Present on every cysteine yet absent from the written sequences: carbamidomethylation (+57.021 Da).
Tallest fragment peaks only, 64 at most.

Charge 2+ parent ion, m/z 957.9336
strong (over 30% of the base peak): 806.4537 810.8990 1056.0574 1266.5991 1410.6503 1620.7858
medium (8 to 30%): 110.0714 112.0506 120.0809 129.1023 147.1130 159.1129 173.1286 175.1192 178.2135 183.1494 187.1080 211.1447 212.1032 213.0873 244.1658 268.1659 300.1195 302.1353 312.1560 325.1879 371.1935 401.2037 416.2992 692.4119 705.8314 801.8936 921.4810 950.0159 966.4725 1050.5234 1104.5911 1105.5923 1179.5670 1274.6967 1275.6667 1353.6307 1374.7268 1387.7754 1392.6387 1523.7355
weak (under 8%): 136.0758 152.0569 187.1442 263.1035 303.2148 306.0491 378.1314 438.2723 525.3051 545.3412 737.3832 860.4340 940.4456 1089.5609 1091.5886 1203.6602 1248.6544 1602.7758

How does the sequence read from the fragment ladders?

From precursor m/z 957.9336 and charge 2+, the neutral mass comes to 1913.853 Da.

y-ion ladder, read starting at the C-terminus, from H2O plus a proton (19.018):
y1 175.1192: +156.1014 = R
y2 303.2148: +128.0956 = K
y3 416.2992: +113.0844 = L/I
y4 545.3412: +129.0420 = E
y5 692.4119: +147.0707 = F
y6 806.4537: +114.0418 = N
y7 921.4810: +115.0273 = D
y8 1050.5234: +129.0424 = E
y9 1179.5670: +129.0436 = E
y10 1266.5991: +87.0321 = S
From the last y ion to the intact peptide (MH+): 648.26 = an open gap

Putting the steps together: [648.26]SEEDNFELKR. This is not a full sequence. Mass does not tell L from I, so L stands for either.

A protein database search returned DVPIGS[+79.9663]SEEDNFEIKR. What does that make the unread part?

648.26 Da is DVPIGS[+79.9663], whose residues add up to 648.252.
Peptide mass: 1913.841 Da (calculated).

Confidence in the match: good, 90%
Competing matches: DVPIGSS[+79.9663]EEDNFEIKR: speculative, 10%
Peak annotations for the first candidate: imm(F) (120.08), y1 (175.12), a2 (187.11), int. PIG (268.17), y2 (303.21), b3 (312.16), y3 (416.30), y4 (545.34), y5 (692.41), y14-H3PO4 2+ (801.89), y6 (806.45), y7 (921.48), y8 (1050.52), y9 (1179.57), y10 (1266.60), y12-H3PO4 (1392.64), y14-H3PO4 (1602.78)